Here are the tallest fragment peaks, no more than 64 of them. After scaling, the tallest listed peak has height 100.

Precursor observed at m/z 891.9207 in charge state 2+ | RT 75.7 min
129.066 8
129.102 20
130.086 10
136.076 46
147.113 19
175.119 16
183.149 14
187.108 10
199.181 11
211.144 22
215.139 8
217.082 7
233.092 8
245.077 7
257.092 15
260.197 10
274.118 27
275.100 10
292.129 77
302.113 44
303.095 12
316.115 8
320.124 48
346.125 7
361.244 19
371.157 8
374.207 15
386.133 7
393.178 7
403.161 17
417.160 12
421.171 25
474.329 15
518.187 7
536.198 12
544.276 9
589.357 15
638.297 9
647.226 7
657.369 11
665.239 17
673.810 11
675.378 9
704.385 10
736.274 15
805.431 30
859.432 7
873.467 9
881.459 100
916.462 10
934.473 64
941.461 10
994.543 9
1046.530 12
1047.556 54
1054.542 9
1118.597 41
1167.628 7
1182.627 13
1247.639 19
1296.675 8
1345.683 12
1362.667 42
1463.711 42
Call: [+42.0106]-NYTDEAIETDDLTIK - likely
Observed mass: 1781.827 Da
Assigned peaks: 292.129 -> a2, 934.473 -> y8, 1047.556 -> y9, 320.124 -> b2, 136.076 -> Y immonium, 302.113 -> b2-H2O, 1463.711 -> y13, 1362.667 -> y12, 1118.597 -> y10, 805.431 -> y7, 421.171 -> b3, 129.102 -> y1-H2O, 361.244 -> y3, 1247.639 -> y11, 147.113 -> y1, 403.161 -> b3-H2O, 665.239 -> b5, 736.274 -> b6, 589.357 -> y5, 474.329 -> y4, 536.198 -> b4, 303.095 -> b2-NH3, 417.160 -> internal-TDEA, 260.197 -> y2, 704.385 -> y6, 130.086 -> y1-NH3, 916.462 -> y8-H2O, 129.066 -> a1, 316.115 -> internal-DEA, 215.139 -> internal-LT, 393.178 -> a3, 346.125 -> internal-TDE, 518.187 -> b4-H2O, 217.082 -> internal-TD, 245.077 -> internal-DE, 647.226 -> b5-H2O

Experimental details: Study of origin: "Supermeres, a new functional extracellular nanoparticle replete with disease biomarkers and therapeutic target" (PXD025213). This one is from Homo sapiens. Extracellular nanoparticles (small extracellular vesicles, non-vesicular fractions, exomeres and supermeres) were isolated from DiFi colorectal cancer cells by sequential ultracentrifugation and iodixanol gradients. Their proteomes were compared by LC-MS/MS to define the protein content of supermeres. Proteolysis was carried out with trypsin. Instrument = Q Exactive Plus; fragmentation = HCD.